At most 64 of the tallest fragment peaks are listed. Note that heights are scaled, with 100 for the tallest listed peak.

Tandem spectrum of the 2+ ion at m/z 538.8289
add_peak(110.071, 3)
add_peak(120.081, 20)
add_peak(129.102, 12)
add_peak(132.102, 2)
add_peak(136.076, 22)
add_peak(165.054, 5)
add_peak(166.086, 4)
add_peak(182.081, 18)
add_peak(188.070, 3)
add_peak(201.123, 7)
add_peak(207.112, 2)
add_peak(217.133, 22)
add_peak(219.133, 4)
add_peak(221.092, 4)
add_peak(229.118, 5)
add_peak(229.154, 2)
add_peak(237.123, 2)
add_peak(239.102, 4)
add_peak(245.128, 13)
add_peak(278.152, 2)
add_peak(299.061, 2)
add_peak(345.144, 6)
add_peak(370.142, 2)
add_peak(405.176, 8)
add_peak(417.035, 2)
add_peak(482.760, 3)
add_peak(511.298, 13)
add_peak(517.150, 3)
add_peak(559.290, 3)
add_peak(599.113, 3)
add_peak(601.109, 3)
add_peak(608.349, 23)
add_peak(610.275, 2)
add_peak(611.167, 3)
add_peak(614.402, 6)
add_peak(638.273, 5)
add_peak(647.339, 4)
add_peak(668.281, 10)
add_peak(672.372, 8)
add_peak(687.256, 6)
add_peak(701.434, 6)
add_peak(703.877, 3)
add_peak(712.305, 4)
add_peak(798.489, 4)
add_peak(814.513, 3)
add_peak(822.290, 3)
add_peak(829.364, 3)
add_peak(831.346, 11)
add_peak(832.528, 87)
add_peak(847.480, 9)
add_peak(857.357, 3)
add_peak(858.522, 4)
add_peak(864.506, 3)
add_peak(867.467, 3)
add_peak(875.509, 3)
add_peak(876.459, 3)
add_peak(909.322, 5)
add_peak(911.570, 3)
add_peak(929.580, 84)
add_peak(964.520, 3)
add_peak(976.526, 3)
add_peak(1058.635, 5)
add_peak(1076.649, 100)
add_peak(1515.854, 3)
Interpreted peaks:
- imm. F, 120.081
- y1, 132.102
- y2-H2O, 201.123
- a2, 217.133
- y2, 219.133
- b2, 245.128
- int. PKKLF, 614.402
- int. PKKLFS, 701.434
- y7-H2O, 814.513
- y7, 832.528
- b7, 858.522
- y8-H2O, 911.570
- y8, 929.580
- precursor, 1076.649
Leading candidate: FPPKKLFSL
Confidence: near certain, 98%
Precursor error: +0.2 ppm | Intensity explained: 57% | Bonds covered: 4 of 8 | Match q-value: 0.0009 | From protein: Sorting nexin-17 (SNX17, Q15036) | Protein positions: 59-67 | Measured neutral mass: 1075.643 Da | Residues whose order the peaks leave open: P3-F7

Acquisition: Sample organism: Homo sapiens. Sample details: strain: C8166; material: T cell line cells; treatment: uninfected; extract: HLA class I-bound peptides (W6/32 immunoprecipitation). No protease digestion was performed before the peptides were measured. Acquisition was done on Orbitrap Fusion Lumos.